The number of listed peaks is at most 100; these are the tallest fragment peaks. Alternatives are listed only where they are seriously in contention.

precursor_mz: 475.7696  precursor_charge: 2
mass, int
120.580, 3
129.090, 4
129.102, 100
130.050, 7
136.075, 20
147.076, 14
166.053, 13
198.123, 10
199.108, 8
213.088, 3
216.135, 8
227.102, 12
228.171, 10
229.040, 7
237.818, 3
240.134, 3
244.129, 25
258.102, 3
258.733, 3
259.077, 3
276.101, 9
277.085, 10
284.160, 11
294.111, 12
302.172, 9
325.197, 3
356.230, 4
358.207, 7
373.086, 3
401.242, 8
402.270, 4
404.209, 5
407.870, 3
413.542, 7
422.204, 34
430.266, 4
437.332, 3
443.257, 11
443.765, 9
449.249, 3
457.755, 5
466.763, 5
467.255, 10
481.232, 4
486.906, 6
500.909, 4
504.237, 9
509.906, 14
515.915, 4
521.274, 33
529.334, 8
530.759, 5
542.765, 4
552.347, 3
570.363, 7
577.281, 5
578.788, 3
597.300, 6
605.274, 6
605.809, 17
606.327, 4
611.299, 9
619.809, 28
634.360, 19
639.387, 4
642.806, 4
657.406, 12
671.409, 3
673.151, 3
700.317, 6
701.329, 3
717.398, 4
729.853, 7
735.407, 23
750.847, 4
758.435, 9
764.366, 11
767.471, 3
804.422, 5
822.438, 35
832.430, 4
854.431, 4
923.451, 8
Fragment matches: y1 at 166.053, b2-H2O at 198.123, b2-NH3 at 199.108, b2 at 216.135, y2-H2O at 276.101, y2-NH3 at 277.085, int STI-H2O at 284.160, y2 at 294.111, int STI at 302.172, int VKQ at 356.230, y3-CH4SO at 358.207, int STIV at 401.242, a4 at 402.270, y3 at 422.204, b4 at 430.266, p-H2O++ at 466.763, p-NH3++ at 467.255, y4 at 521.274, b5 at 529.334, y5-CH4SO at 570.363, y5 at 634.360, y6-CH4SO at 671.409, y6-H2O at 717.398, y6 at 735.407, y7-CH4SO at 758.435, b7-H2O at 767.471, y7-H2O at 804.422, y7 at 822.438
Likeliest peptide: KSTIVKQM(+15.99) (confidence 0.99)
Mods: oxidation on M8; Elemental formula: C40H75N11O13S; Monoisotopic mass: 949.5267 Da; Precursor error: -2.1 ppm; Intensity explained: 40%; Bond coverage: 7 of 7; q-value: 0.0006

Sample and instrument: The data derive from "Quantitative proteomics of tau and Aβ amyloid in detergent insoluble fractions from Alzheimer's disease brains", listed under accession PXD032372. The specimen is from Homo sapiens. Conditions of this sample: material: frontal cortex; clinical group: Alzheimer's disease. Protein cleavage by Lys-N. Instrument used: Orbitrap Eclipse. Fragmentation used: HCD.